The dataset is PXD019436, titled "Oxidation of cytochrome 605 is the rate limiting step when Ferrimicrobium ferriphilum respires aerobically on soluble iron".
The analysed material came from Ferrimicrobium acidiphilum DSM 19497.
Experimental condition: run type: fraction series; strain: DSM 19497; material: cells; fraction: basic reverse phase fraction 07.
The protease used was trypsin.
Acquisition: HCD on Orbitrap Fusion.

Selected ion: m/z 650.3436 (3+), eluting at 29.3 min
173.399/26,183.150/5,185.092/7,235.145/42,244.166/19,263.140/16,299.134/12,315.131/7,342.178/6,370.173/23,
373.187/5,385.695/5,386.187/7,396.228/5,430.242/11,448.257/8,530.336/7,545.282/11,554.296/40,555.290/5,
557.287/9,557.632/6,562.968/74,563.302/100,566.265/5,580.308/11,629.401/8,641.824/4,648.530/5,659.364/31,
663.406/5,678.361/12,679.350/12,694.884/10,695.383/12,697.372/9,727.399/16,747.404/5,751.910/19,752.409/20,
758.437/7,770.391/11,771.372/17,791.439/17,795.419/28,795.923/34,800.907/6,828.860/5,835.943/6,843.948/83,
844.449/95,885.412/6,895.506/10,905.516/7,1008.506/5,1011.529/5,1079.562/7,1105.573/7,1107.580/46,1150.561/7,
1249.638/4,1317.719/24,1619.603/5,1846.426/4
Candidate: YVPSNAPIPDHEVIIER
Conf.: 99%
Next best: none found
Mods: none | Calculated mass: 1948.0054 Da | Matched intensity: 72% | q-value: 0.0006 | Protein match: Translation initiation factor IF-2 (infB, A0A0D8FYI4) | Organism: Ferrimicrobium acidiphilum | Precursor neutral mass: 1948.009 Da | Termini: one end was not made by the enzyme | Stretches of unproven order: Y1-V2, P7-I8, P9-D10, I14-R17
Annotation: 563.302 -> y15+++ M+1, 844.449 -> y15++ M+1, 843.948 -> y15++, 562.968 -> y15+++, 1107.580 -> y9, 235.145 -> a2, 554.296 -> y9++, 795.923 -> y14++ M+1, 659.364 -> y11++, 795.419 -> y14++, 1317.719 -> y11, 370.173 -> internal PSNA, 752.409 -> y13++ M+1, 751.910 -> y13++, 263.140 -> b2, 299.134 -> internal PSN, 695.383 -> y12++ M+1, 545.282 -> y9-H2O++, 580.308 -> internal PSNAPI, 694.884 -> y12++, 895.506 -> y7, 629.401 -> y5, 448.257 -> y7++, 758.437 -> y6, 530.336 -> y4, 342.178 -> b3-H2O, 396.228 -> internal NAPI